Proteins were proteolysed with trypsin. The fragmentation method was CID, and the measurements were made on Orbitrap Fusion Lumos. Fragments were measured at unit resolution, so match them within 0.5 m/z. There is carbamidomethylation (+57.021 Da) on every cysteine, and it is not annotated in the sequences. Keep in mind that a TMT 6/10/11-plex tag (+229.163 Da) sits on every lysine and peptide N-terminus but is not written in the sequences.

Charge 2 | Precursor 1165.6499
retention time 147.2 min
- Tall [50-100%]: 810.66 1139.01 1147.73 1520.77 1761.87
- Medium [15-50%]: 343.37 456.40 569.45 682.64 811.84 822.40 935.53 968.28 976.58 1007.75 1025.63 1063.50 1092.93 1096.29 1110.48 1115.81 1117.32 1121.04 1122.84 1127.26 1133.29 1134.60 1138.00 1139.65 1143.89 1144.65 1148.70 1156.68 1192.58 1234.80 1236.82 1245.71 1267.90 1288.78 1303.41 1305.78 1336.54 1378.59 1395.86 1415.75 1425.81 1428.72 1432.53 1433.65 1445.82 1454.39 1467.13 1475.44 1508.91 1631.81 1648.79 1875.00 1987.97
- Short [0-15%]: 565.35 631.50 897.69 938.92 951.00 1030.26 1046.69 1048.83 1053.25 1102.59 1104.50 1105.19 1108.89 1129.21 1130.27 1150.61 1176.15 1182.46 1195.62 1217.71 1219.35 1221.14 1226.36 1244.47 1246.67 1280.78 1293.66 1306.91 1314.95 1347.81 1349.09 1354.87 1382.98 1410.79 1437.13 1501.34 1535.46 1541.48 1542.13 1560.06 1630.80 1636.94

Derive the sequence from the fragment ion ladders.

The precursor ion (m/z 1165.6499, charge 2+) has a neutral mass of 2329.285 Da.

y ladder (C-terminus first), start = water + proton (19.018):
y(n) 565.35: +546.33 = an open gap
y(n) 822.40: +257.05 = a gap, perhaps A + W, or C(+57.02) + P, or E + Q, or R + T
y(n) 935.53: +113.13 = L/I
y(n) 1063.50: +127.97 = Q
y(n) 1192.58: +129.08 = E
y(n) 1305.78: +113.20 = L/I
y(n) 1520.77: +214.99 = a gap, perhaps N + T, or Q + S
y(n) 1648.79: +128.02 = Q
y(n) 1761.87: +113.08 = L/I
y(n) 1875.00: +113.13 = L/I
y(n) 1987.97: +112.97 = L/I
Intact peptide (MH+) less the final y ion: 342.32 = L/I with the terminal +229.16

b series, N-terminal residue first, counted from a proton (1.007):
b1 343.37: +342.36 = L/I with the terminal +229.16
b2 456.40: +113.03 = L/I
b3 569.45: +113.05 = L/I
b4 682.64: +113.19 = L/I
b5 810.66: +128.02 = Q
b6 897.69: +87.03 = S
b7 1025.63: +127.94 = Q
b9 1267.90: +242.27 = a gap, perhaps E + L/I, or N + Q
b10 1395.86: +127.96 = Q
b11 1508.91: +113.05 = L/I
b12 1636.94: +128.03 = Q

Joining the ladders at b 1636.94 and y 565.35: 129.01 = E

Sequence with mass gaps: LLLLQSQLEQLQE[546.33]. Mass does not tell L from I, so L stands for either.

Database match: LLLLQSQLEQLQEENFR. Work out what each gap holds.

The gap of 546.33 is ENFR, calculated 546.255.
The peptide's calculated mass is 2329.284 Da.

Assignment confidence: almost certain, 99%
Assigned peaks: 565.35 y(4), 822.40 y(6), 935.53 y(7), 1063.50 y(8), 1192.58 y(9), 1305.78 y(10), 1520.77 y(12), 1648.79 y(13), 1761.87 y(14), 1875.00 y(15), 1987.97 y(16), 343.37 b(1), 456.40 b(2), 569.45 b(3), 682.64 b(4), 810.66 b(5), 897.69 b(6), 1025.63 b(7), 1267.90 b(9), 1395.86 b(10), 1508.91 b(11), 1636.94 b(12), 1415.75 y(11)-H2O, 1630.80 y(13)-H2O, 1631.81 y(13)-NH3, 1007.75 b(7)-H2O, 1156.68 p-H2O++, 811.84 b(5) M+1, 1306.91 y(10) M+1